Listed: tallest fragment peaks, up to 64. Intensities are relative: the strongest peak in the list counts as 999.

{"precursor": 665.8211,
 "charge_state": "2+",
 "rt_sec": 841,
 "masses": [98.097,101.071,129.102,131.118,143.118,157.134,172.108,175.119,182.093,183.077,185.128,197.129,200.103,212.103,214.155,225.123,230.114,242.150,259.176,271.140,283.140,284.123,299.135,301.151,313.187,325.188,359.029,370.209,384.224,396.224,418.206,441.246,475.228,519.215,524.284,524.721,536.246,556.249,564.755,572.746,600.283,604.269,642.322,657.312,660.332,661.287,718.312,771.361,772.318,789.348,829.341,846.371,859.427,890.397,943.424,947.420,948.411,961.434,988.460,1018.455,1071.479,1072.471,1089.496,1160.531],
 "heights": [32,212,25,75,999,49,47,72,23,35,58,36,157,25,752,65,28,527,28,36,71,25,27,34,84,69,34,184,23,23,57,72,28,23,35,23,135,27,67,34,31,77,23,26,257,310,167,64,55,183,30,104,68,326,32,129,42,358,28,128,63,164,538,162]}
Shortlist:
#1 [Carbamidomethyl]-LAQATQGGENER	75%
#2 anything else	25%
Fragment matches:
101.071  immonium Q
143.118  a1
172.108  AQ-CO internal
175.119  y1
200.103  AQ internal
212.103  TQ-H2O internal
214.155  a2
230.114  TQ internal
242.150  b2
271.140  AQA internal
283.140  QAT-H2O internal
301.151  QAT internal
370.209  b3
418.206  y3
441.246  b4
524.284  b5-H2O
536.246  y10-H2O(2+)
604.269  y5
657.312  parent-NH3(2+)
661.287  y6
772.318  y7-NH3
789.348  y7
890.397  y8
943.424  y9-H2O
961.434  y9
1071.479  y10-H2O
1072.471  y10-NH3
1089.496  y10
1160.531  y11

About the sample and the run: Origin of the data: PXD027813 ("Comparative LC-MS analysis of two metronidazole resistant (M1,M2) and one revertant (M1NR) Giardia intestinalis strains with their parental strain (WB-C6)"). Derived from Giardia lamblia ATCC 50803. The sample: material: trophozoite cells; medium: TYI-S-33; strain: WB-C6; genotype: parental, metronidazole sensitive. Proteins were subjected to digestion with trypsin. Instrument = Q Exactive Plus; fragmentation = HCD.